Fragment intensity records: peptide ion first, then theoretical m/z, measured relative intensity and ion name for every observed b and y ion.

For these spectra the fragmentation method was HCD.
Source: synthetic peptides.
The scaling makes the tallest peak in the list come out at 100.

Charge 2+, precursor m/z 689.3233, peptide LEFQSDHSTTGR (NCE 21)
```
    243.134 (15) <b2+>
    494.726 (8) <y9++>
    521.268 (12) <y5+>
    568.260 (100) <y10++>
    632.781 (11) <y11++>
    658.327 (19) <y6+>
    773.354 (9) <y7+>
    860.386 (21) <y8+>
    988.444 (8) <y9+>
    1135.513 (14) <y10+>
```

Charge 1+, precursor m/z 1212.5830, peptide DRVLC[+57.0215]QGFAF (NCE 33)
```
    166.086 (1) <y1+>
    237.123 (4) <y2+>
    272.135 (15) <b2+>
    371.204 (7) <b3+>
    384.192 (1) <y3+>
    484.288 (10) <b4+>
    569.272 (6) <y5+>
    644.318 (9) <b5+>
    729.302 (6) <y6+>
    772.377 (8) <b6+>
    829.398 (5) <b7+>
    842.387 (2) <y7+>
    976.467 (5) <b8+>
    1047.504 (12) <b9+>
    1097.556 (100) <y9+>
```

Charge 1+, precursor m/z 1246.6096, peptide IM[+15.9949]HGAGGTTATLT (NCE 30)
```
    398.186 (14) <b3+>
    455.207 (16) <b4+>
    526.244 (44) <b5+>
    583.266 (18) <b6+>
    640.287 (14) <b7+>
    741.335 (17) <b8+>
    792.410 (5) <y9+>
    842.383 (11) <b9+>
    849.431 (64) <y10+>
    913.420 (27) <b10+>
    986.490 (100) <y11+>
    1014.467 (27) <b11+>
    1127.551 (27) <b12+>
    1133.526 (7) <y12+>
```

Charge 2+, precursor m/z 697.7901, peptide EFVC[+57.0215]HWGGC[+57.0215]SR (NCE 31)
```
    175.119 (7) <y1+>
    277.118 (41) <b2+>
    376.187 (8) <b3+>
    422.182 (1) <y3+>
    430.181 (33) <b6++>
    430.185 (33) <y7++>
    479.203 (13) <y4+>
    510.200 (38) <y8++>
    536.217 (87) <b4+>
    536.225 (87) <y5+>
    559.735 (28) <y9++>
    633.269 (21) <y10++>
    673.276 (12) <b5+>
    722.304 (100) <y6+>
    859.356 (66) <b6+>
    859.363 (66) <y7+>
    916.377 (2) <b7+>
    1019.393 (67) <y8+>
    1118.462 (19) <y9+>
```

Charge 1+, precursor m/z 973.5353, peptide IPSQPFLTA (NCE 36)
```
    191.103 (38) <y2+>
    211.144 (79) <b2+>
    298.176 (52) <b3+>
    304.187 (21) <y3+>
    426.235 (100) <b4+>
    451.255 (4) <y4+>
    523.287 (12) <b5+>
    548.308 (60) <y5+>
    670.356 (32) <b6+>
    783.440 (5) <b7+>
```

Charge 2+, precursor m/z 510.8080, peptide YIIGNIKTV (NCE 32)
```
    118.086 (5) <y1+>
    219.134 (13) <y2+>
    277.155 (66) <b2+>
    347.229 (37) <y3+>
    372.734 (2) <y7++>
    390.239 (2) <b3+>
    460.313 (6) <y4+>
    561.303 (4) <b5+>
    574.356 (7) <y5+>
    631.377 (47) <y6+>
    674.387 (2) <b6+>
    744.461 (100) <y7+>
    857.545 (10) <y8+>
    903.530 (2) <b8+>
```